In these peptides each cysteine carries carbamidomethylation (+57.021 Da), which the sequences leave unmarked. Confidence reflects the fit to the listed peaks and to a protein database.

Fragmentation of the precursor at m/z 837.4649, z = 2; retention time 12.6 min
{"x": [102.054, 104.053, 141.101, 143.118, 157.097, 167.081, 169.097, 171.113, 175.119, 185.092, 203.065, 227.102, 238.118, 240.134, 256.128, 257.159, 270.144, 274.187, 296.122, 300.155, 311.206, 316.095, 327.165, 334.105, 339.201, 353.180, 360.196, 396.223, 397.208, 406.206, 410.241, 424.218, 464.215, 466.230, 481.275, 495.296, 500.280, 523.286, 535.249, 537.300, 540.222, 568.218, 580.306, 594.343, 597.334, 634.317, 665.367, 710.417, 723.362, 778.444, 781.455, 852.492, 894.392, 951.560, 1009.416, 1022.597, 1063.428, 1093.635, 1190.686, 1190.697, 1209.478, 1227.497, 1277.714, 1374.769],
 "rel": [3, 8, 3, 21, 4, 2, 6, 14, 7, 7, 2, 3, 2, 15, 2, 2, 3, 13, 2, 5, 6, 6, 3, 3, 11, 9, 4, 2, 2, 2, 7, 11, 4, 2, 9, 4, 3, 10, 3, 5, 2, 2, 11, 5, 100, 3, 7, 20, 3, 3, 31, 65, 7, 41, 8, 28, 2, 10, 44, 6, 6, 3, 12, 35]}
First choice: GLEPSPAAVAALPPEVR, confident
PTMs: none
Chemical formula: C75H124N20O23
Calculated mass: 1672.9148 Da
Error: +0.3 ppm
Share of listed intensity explained: 84%
Bonds covered: 14 of 16
Labelled peaks: {"imm(E)": 102.05, "internal PA-CO": 141.10, "a2": 143.12, "internal PS-CO": 157.10, "internal PS-H2O": 167.08, "internal PA": 169.10, "b2": 171.11, "y1": 175.12, "internal PS": 185.09, "internal EP": 227.10, "internal SPA-H2O": 238.12, "internal PAA": 240.13, "internal SPA": 256.13, "y2-NH3": 257.16, "y2": 274.19, "b3": 300.16, "internal SPAA": 327.17, "internal PAAV": 339.20, "internal PSPA": 353.18, "b4": 397.21, "internal PAAVA": 410.24, "internal PSPAA": 424.22, "b5-H2O": 466.23, "internal PAAVAA": 481.28, "y4": 500.28, "internal PSPAAV": 523.29, "y5-NH3": 580.31, "y5": 597.33, "b7-H2O": 634.32, "y6": 710.42, "b8": 723.36, "y7": 781.46, "y8": 852.49, "y9": 951.56, "y10": 1022.60, "y11": 1093.64, "y12": 1190.69, "y13": 1277.71, "y14": 1374.77}

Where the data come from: Protein cleavage by trypsin. The spectra were recorded on Orbitrap Fusion Lumos.